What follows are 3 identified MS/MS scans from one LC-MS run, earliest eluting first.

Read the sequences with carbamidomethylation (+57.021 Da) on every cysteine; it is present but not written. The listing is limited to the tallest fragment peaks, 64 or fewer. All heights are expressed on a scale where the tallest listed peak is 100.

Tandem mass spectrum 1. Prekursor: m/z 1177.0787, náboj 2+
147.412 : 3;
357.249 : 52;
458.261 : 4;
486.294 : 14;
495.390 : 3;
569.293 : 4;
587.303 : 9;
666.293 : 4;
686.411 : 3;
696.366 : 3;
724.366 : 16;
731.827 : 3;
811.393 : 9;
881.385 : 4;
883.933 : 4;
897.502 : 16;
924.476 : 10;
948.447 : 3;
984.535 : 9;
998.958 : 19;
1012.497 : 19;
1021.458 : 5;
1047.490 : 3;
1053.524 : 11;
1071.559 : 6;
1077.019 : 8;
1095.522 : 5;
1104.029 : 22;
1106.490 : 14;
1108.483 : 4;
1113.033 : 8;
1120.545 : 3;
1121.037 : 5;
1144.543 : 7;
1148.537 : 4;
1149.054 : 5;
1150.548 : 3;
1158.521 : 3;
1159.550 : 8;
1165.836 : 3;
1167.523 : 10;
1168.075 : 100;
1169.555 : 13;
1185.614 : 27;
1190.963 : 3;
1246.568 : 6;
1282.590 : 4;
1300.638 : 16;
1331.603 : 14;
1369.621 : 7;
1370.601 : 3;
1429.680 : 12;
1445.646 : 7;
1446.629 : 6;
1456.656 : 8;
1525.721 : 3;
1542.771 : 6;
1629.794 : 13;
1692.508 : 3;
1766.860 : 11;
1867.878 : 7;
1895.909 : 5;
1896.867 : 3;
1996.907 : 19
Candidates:
1. ISEKEHSLEDNSSPNSLEPLK: firm
Precursor mass error: -0.7 ppm | Measured neutral mass: 2352.143 Da
Fragment matches: 357.25: y3; 458.26: b4; 486.29: y4; 569.29: b5-18; 587.30: b5; 686.41: y6; 696.37: a6; 724.37: b6; 811.39: b7; 883.93: y16^2; 897.50: y8; 924.48: b8; 948.45: y17^2; 984.54: y9; 998.96: b18^2; 1012.50: y18^2; 1047.49: b19^2; 1053.52: b9; 1071.56: y10; 1077.02: y19^2; 1095.52: b20-17^2; 1104.03: b20^2; 1120.55: y20^2; 1121.04: y20^2 M+1; 1150.55: b10-18; 1168.08: parent-18^2; 1185.61: y11; 1282.59: b11; 1300.64: y12; 1369.62: b12; 1429.68: y13; 1456.66: b13; 1525.72: y14-17; 1542.77: y14; 1629.79: y15; 1766.86: y16; 1867.88: b17; 1895.91: y17; 1996.91: b18

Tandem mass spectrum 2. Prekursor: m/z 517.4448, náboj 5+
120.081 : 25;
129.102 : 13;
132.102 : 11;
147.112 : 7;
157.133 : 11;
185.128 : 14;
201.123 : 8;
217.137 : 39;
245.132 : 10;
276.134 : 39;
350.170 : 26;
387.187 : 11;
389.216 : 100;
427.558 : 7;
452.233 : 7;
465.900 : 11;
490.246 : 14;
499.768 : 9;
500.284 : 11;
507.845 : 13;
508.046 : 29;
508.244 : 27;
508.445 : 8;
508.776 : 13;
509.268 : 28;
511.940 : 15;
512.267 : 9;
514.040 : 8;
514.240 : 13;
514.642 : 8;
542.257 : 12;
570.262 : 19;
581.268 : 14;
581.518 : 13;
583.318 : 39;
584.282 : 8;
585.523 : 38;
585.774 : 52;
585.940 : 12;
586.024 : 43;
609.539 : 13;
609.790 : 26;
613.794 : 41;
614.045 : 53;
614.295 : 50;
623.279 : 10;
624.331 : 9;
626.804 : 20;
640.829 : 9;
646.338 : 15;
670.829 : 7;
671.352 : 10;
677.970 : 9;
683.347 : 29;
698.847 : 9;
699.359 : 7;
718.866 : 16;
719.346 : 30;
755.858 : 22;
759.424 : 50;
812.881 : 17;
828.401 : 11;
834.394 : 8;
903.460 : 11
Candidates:
1. MIGHIFEMNDDDPHKEEEIRK: firm
Precursor mass error: -0.7 ppm | Measured neutral mass: 2582.188 Da
Fragment matches: 120.08: immonium F; 129.10: y1-18; 147.11: y1; 217.14: a2; 245.13: b2; 387.19: internal-KEE; 389.22: y9^3; 427.56: y10^3; 465.90: y11^3; 514.04: parent-17^5; 514.24: parent-17^5 M+1; 542.26: y13^3; 583.32: y9^2; 585.94: y14^3; 640.83: y10^2; 677.97: y16^3; 699.36: b6; 755.86: y12^2; 812.88: y13^2; 828.40: b7

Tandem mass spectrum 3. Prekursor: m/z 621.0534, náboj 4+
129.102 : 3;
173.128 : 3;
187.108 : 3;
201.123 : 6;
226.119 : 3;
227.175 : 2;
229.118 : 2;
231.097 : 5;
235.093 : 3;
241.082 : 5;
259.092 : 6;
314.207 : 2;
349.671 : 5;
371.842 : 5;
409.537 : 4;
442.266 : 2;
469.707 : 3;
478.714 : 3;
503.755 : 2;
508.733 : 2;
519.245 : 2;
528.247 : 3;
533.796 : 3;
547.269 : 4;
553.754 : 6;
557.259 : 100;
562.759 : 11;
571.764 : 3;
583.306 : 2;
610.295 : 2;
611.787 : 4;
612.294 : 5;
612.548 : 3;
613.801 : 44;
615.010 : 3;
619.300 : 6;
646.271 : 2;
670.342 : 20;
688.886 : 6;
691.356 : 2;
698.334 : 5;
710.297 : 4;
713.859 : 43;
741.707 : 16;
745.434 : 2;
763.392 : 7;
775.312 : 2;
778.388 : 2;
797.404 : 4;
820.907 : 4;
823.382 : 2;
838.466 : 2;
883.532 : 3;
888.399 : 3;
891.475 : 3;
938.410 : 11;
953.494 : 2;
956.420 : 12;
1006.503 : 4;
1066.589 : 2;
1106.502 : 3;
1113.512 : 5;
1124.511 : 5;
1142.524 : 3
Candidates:
1. EEPKEDIDVSILPQLEHCSSR: firm
Precursor mass error: -0.3 ppm | Measured neutral mass: 2480.184 Da
Fragment matches: 173.13: internal-SI-28; 187.11: internal-VS; 201.12: internal-SI; 226.12: internal-PQ; 227.18: internal-IL; 229.12: internal-DI; 231.10: a2; 241.08: b2-18; 259.09: b2; 314.21: internal-SIL; 371.84: y9^3; 409.54: y10^3; 469.71: b8-18^2; 478.71: b8^2; 508.73: y8^2; 519.25: b9-18^2; 528.25: b9^2; 557.26: y9^2; 562.76: b10-18^2; 571.76: b10^2; 583.31: internal-PKEDI; 613.80: y10^2; 619.30: b11-18^2; 646.27: y5; 670.34: y11^2; 698.33: internal-PKEDID; 710.30: b6-18; 713.86: y12^2; 741.71: y19^3; 763.39: y13^2; 775.31: y6; 797.40: b14^2; 820.91: y14^2; 823.38: b7-18; 888.40: y7; 938.41: b8-18; 956.42: b8; 1113.51: y9; 1124.51: b10-18; 1142.52: b10

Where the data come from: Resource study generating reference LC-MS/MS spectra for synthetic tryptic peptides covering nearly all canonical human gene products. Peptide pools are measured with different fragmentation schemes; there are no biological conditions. Sample conditions: run type: standard. Note that fragmentation was by HCD. The sample consists of synthetic peptides.